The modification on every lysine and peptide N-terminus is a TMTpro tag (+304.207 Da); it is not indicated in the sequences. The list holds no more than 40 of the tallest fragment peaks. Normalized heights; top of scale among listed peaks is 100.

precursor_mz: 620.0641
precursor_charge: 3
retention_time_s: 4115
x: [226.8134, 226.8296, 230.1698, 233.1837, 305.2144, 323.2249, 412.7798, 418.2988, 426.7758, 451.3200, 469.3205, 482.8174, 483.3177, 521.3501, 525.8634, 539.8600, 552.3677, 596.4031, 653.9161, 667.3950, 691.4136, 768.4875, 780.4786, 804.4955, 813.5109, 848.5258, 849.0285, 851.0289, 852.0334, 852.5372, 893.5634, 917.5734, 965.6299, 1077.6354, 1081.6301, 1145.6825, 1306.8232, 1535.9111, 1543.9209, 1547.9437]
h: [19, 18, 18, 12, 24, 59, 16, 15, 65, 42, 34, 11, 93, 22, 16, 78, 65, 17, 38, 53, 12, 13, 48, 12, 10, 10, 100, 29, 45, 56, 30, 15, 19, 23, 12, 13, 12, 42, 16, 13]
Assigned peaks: 483.3177 b3++ | 539.8600 b4++ | 426.7758 b2++ | 852.5372 b2+ | 667.3950 y3+ | 780.4786 y4+ | 451.3200 y1+ | 893.5634 y5+ | 305.2144 tag ion | 965.6299 b3+ | 596.4031 b5++
Peptide candidates:
1. N(deam)KILLSEK - strong, 95%
PTMs: deamidation on N1
Chemical formula: C66[13C]21H151N13[15N]6O23
Monoisotopic mass: 1857.1757 Da
Precursor mass error: -2.8 ppm
Intensity explained: 42%
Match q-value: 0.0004
Protein: Adventurous gliding motility protein U (Bd2374, Q6MKL4)
Location: 589-596
Protein's organism: Bdellovibrio bacteriovorus
Precursor neutral mass: 1857.170 Da

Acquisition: Digested with trypsin. Acquisition was done on Orbitrap Fusion Lumos.